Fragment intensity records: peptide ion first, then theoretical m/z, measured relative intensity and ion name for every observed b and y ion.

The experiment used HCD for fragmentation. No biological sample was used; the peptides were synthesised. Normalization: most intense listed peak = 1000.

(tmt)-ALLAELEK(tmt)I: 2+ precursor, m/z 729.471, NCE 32
```text
301.21,760 [b1]
414.29,880 [b2]
489.36,530 [y2]
527.38,750 [b3]
598.41,430 [b4]
618.40,340 [y3]
663.92,1000 [b8 2+]
727.46,550 [b5]
731.49,490 [y4]
840.54,260 [b6]
860.53,360 [y5]
931.57,640 [y6]
969.58,300 [b7]
1044.65,430 [y7]
1157.73,290 [y8]
```

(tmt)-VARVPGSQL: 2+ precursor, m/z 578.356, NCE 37
```text
132.10,132 [y1]
260.16,151 [y2]
328.23,132 [b4 2+]
329.24,377 [b1]
347.19,76 [y3]
376.75,76 [b5 2+]
400.28,151 [b2]
404.21,19 [y4]
405.26,151 [b6 2+]
448.78,321 [b7 2+]
501.27,1000 [y5]
512.81,849 [b8 2+]
556.38,340 [b3]
600.34,132 [y6]
655.45,132 [b4]
756.44,94 [y7]
809.52,76 [b6]
827.47,453 [y8]
896.55,113 [b7]
1024.61,38 [b8]
```

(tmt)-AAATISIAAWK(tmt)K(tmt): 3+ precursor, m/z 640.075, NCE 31
```text
301.21,530 [b1]
372.24,380 [b2]
376.28,970 [y1]
443.28,340 [b3]
460.31,460 [y3 2+]
495.83,760 [y4 2+]
531.35,610 [y5 2+]
544.33,510 [b4]
587.89,220 [y6 2+]
631.41,890 [y7 2+]
657.41,460 [b5]
687.95,420 [y8 2+]
733.53,460 [y2]
738.47,730 [y9 2+]
744.45,660 [b6]
771.97,910 [b11 2+]
773.99,540 [y10 2+]
809.51,1000 [y11 2+]
919.61,530 [y3]
928.57,270 [b8]
990.65,660 [y4]
999.60,450 [b9]
1061.69,480 [y5]
1261.80,270 [y7]
```

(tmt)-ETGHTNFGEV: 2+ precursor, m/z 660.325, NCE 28
```text
247.13,10 [y2]
304.15,10 [y3]
359.21,20 [b1]
378.20,70 [b5 2+]
435.22,400 [b6 2+]
451.22,50 [y4]
460.26,10 [b2]
508.75,410 [b7 2+]
517.28,30 [b3]
537.26,370 [b8 2+]
565.26,30 [y5]
601.79,1000 [b9 2+]
654.34,150 [b4]
666.31,20 [y6]
755.39,80 [b5]
869.43,60 [b6]
```

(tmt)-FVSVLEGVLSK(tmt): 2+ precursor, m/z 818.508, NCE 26
```text
376.28,380 [y1]
377.24,660 [b1]
463.31,690 [y2]
476.31,830 [b2]
563.34,360 [b3]
576.39,670 [y3]
662.41,750 [b4]
675.46,190 [y4]
732.48,1000 [y5]
775.49,650 [b5]
861.52,680 [y6]
904.53,900 [b6]
961.56,210 [b7]
974.61,760 [y7]
1060.62,560 [b8]
1073.68,180 [y8]
1160.71,730 [y9]
1173.71,380 [b9]
1259.78,470 [y10]
1260.74,400 [b10]
```

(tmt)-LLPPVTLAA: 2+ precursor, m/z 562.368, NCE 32
```text
161.09,150 [y2]
274.18,40 [y3]
343.25,70 [b1]
456.34,1000 [b2]
553.39,160 [b3]
749.51,530 [b5]
850.56,810 [b6]
963.64,40 [b7]
```

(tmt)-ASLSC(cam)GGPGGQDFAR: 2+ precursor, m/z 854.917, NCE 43
```text
175.12,700 [y1]
246.16,120 [y2]
301.21,580 [b1]
388.24,710 [b2]
393.22,1000 [y3]
501.32,280 [b3]
508.25,70 [y4]
588.36,210 [b4]
636.31,30 [y5]
693.33,50 [y6]
748.39,110 [b5]
750.35,40 [y7]
805.41,180 [b6]
847.41,100 [y8]
862.43,330 [b7]
904.43,60 [y9]
961.45,120 [y10]
1016.50,40 [b9]
1073.52,40 [b10]
1121.48,60 [y11]
1208.51,80 [y12]
1316.61,50 [b12]
1321.60,30 [y13]
1408.63,60 [y14]
```

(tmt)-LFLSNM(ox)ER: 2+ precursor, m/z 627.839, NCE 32
```text
175.12,1000 [y1]
304.16,170 [y2]
343.25,820 [b1]
490.32,480 [b2]
603.41,490 [b3]
652.27,110 [y5]
690.44,320 [b4]
765.36,100 [y6]
804.48,480 [b5]
912.42,330 [y7]
951.52,90 [b6]
1080.56,160 [b7]
```

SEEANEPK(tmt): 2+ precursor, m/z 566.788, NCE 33
```text
217.08,210 [b2]
346.12,130 [b3]
376.28,90 [y1]
417.16,30 [b4]
473.33,1000 [y2]
602.37,100 [y3]
660.25,40 [b6]
716.41,170 [y4]
787.45,140 [y5]
```

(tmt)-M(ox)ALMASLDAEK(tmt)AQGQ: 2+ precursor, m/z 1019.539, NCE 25
```text
332.16,30 [y3]
377.21,290 [b1]
403.19,40 [y4]
448.24,210 [b2]
561.33,430 [b3]
692.37,390 [b4]
760.45,350 [y5]
763.40,350 [b5]
818.45,470 [b11 2+]
850.44,160 [b6]
853.96,500 [b12 2+]
889.49,160 [y6]
917.99,1000 [b13 2+]
946.50,600 [b14 2+]
960.53,930 [y7]
963.52,150 [b7]
1075.56,280 [y8]
1078.55,500 [b8]
1149.58,70 [b9]
1188.64,110 [y9]
1275.67,310 [y10]
1278.63,120 [b10]
1346.71,260 [y11]
1477.75,200 [y12]
1590.84,90 [y13]
1661.87,100 [y14]
```

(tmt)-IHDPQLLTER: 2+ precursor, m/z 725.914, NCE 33
```text
175.12,110 [y1]
343.25,170 [b1]
405.21,10 [y3]
410.73,100 [b5 2+]
467.27,60 [b6 2+]
480.31,50 [b2]
554.79,40 [y9 2+]
595.34,530 [b3]
631.38,10 [y5]
820.45,30 [b5]
856.49,1000 [y7]
933.54,40 [b6]
971.52,60 [y8]
1046.62,20 [b7]
1108.57,150 [y9]
```

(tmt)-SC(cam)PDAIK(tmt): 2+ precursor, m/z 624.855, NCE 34
```text
317.20,290 [b1]
376.28,510 [y1]
477.23,510 [b2]
489.36,160 [y2]
560.40,1000 [y3]
675.42,60 [y4]
689.31,940 [b4]
760.35,200 [b5]
772.48,630 [y5]
873.43,120 [b6]
932.51,120 [y6]
```

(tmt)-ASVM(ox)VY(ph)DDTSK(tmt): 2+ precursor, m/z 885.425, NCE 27
```text
301.21,510 [b1]
376.28,330 [y1]
388.24,280 [b2]
463.31,180 [y2]
487.31,570 [b3]
564.36,1000 [y3]
634.34,180 [b4]
679.38,490 [y4]
733.41,140 [b5]
735.33,30 [y10 2+]
794.41,80 [y5]
976.44,40 [b6]
1037.44,100 [y6]
1091.47,240 [b7]
1136.51,110 [y7]
1206.50,360 [b8]
1283.54,150 [y8]
1382.61,60 [y9]
1394.57,30 [b10]
1469.64,140 [y10]
```